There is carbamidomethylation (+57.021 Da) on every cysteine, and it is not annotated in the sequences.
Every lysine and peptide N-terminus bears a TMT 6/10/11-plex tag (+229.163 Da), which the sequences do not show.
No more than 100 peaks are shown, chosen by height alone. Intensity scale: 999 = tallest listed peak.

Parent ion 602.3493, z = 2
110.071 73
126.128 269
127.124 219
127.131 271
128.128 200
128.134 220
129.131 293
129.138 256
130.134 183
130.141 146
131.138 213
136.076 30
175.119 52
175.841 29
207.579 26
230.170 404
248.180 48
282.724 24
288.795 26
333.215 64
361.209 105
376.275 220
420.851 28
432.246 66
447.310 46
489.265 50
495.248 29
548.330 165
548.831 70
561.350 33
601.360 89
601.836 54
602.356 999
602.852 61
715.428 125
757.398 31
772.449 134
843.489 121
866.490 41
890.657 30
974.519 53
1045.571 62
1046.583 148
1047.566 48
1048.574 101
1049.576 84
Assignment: MAGPGNAK
Conf.: confident
Alternative assignments: none close
PTMs: only the fixed ones
Error: -0.6 ppm
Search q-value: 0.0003
Neutral mass: 1202.684 Da
Termini: one end was not made by the enzyme
Assignments:
tag reporter 126.128
tag reporter 127.124
tag reporter 127.131
tag reporter 128.128
tag reporter 128.134
tag reporter 129.131
tag reporter 129.138
tag reporter 130.134
tag reporter 130.141
tag reporter 131.138
tag ion 230.170
a(1) 333.215
b(1) 361.209
y(1) 376.275
b(2) 432.246
y(2) 447.310
b(3) 489.265
y(3) 561.350
y(5) 715.428
y(6) 772.449
y(7) 843.489

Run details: Sampled organism(s): Homo sapiens. Sample details: material: vitreous humor. The protein sample was treated with trypsin for digestion. Fragmentation was carried out by HCD, with Orbitrap Exploris 480 as the instrument.